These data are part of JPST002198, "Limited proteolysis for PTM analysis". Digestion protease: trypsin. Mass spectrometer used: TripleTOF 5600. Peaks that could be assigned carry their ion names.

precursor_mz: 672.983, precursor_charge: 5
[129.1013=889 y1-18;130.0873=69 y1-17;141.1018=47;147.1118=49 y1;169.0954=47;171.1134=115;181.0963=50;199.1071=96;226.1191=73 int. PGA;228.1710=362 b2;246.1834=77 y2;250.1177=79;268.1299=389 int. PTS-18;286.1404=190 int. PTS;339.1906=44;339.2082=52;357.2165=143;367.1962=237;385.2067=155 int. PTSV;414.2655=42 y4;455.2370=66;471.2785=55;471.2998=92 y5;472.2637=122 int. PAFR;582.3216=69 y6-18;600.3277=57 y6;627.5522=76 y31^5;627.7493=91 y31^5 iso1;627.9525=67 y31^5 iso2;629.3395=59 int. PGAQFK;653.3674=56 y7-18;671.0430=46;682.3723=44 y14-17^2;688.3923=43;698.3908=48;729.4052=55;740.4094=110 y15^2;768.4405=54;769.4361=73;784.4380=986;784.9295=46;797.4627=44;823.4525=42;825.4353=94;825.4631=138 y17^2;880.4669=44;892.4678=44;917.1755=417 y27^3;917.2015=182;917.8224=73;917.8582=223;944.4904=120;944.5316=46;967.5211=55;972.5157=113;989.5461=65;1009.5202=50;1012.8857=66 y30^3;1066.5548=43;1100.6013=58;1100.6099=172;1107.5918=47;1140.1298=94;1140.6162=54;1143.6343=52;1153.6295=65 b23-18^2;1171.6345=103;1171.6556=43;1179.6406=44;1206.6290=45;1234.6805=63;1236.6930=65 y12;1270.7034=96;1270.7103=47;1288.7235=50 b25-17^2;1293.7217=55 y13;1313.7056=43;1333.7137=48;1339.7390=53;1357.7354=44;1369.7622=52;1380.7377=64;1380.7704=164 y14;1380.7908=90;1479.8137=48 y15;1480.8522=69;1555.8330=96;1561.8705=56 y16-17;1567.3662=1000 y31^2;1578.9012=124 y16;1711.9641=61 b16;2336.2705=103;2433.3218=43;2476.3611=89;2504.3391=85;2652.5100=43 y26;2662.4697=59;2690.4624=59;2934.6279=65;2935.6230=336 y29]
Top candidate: VKPTSVPAFRPGAQFKAVVSGAQRLPAEGPAVK
Probability: 0.99
Intensity explained: 51%
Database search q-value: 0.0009
Protein's organism: Mycobacterium tuberculosis
Observed mass: 3359.879 Da